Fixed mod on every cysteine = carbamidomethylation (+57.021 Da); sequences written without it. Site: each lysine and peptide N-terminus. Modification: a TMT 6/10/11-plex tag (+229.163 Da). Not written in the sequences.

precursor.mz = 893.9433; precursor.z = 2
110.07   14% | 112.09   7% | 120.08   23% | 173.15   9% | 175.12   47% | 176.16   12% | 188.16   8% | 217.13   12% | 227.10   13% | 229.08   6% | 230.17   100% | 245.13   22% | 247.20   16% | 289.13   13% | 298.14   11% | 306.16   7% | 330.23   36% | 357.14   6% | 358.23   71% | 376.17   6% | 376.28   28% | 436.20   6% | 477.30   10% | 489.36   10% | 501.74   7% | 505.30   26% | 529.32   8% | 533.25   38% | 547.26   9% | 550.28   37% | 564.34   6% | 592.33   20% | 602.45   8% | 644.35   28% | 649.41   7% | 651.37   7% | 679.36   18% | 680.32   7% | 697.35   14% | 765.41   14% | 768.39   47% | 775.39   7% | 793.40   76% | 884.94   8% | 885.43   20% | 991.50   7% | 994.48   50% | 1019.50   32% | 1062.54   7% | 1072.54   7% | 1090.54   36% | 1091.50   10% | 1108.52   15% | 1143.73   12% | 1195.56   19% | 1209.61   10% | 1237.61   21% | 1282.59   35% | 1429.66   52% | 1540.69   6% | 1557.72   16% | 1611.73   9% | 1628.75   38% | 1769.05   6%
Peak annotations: y(1) +R (175.12), y(2) +M (306.16), y(4) +PF (550.28), y(5) +F (697.35), y(6) +A (768.39), y(8) +PE (994.48), y(9) +N (1108.52), y(10) +S (1195.56), y(11) +S (1282.59), y(12) +F (1429.66), b(1) +Q (358.23), b(2) +F (505.30), b(3) +S (592.33), b(4) +S (679.36), b(5) +N (793.40), b(7) +PE (1019.50), b(8) +A (1090.54), b(9) +F (1237.61), y(2)-NH3 (289.13), y(3)-NH3 (436.20), y(4)-NH3 (533.25), y(5)-NH3 (680.32), y(9)-NH3 (1091.50), b(5)-H2O (775.39), a(1) (330.23), a(2) (477.30), a(3) (564.34), a(4) (651.37), a(5) (765.41), a(8) (1062.54), a(9) (1209.61), parent-H2O++ (884.94), parent-NH3++ (885.43), internal-FP-CO (217.13), internal-PE (227.10), internal-FP (245.13), internal-PEA (298.14), internal-PFM (376.17), immonium R-NH3 (112.09), immonium F (120.08), tag ion (230.17)
Sequences that fit:
1. QFSSNPEAFPFMR, probability 0.99
Chemical formula: C79[13C]4H120N19[15N]O22S | Precursor mass error: +0.5 ppm | Matched intensity: 79% | Bond coverage: 10 of 12 | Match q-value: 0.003 | Neutral mass: 1785.872 Da | Cleavage: one end was not made by the enzyme | Order not fixed by the main ion series: P6-E7, P10-F11

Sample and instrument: The sample was taken from Staphylococcus aureus. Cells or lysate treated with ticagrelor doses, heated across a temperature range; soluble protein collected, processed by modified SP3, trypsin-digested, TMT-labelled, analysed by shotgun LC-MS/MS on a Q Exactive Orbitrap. Sample details: tmt mix: ticagrelor doses and temperatures (2D thermal proteome profiling). The digestion used trypsin. MS/MS acquired on Q Exactive.